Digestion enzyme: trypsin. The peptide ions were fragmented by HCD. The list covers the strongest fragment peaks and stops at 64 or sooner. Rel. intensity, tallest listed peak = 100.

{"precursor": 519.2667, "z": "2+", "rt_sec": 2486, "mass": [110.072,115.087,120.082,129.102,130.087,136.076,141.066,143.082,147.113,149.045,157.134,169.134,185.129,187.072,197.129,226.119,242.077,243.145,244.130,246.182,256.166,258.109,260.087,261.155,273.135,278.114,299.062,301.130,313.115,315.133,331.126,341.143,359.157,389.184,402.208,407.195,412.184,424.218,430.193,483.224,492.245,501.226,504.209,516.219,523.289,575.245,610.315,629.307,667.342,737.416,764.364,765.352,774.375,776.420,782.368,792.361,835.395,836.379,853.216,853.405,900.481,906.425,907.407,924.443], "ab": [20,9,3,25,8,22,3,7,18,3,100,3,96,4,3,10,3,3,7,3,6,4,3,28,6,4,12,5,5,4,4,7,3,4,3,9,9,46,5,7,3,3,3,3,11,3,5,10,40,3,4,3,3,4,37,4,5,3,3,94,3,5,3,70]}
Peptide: IAADGSVYNK - 99%
Modifications: none; Precursor error: -0.1 ppm; Explained intensity: 81%; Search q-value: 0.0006; Precursor neutral mass: 1036.519 Da; Cleavage: one end was not made by the enzyme; Residues whose order the peaks leave open: none
Fragment assignments: 147.113 = y1, 261.155 = y2, 424.218 = y3, 523.289 = y4, 610.315 = y5, 667.342 = y6, 782.368 = y7, 853.405 = y8, 924.443 = y9, 185.129 = b2, 256.166 = b3, 129.102 = y1-H2O, 130.087 = y1-NH3, 243.145 = y2-H2O, 244.130 = y2-NH3, 407.195 = y3-NH3, 764.364 = y7-H2O, 835.395 = y8-H2O, 836.379 = y8-NH3, 906.425 = y9-H2O, 907.407 = y9-NH3, 157.134 = a2, 115.087 = internal AA-CO, 143.082 = internal AA, 187.072 = internal AD, 242.077 = internal DGS-H2O, 258.109 = internal AAD, 260.087 = internal DGS, 278.114 = internal YN, 331.126 = internal ADGS, 359.157 = internal DGSV, 136.076 = Y immonium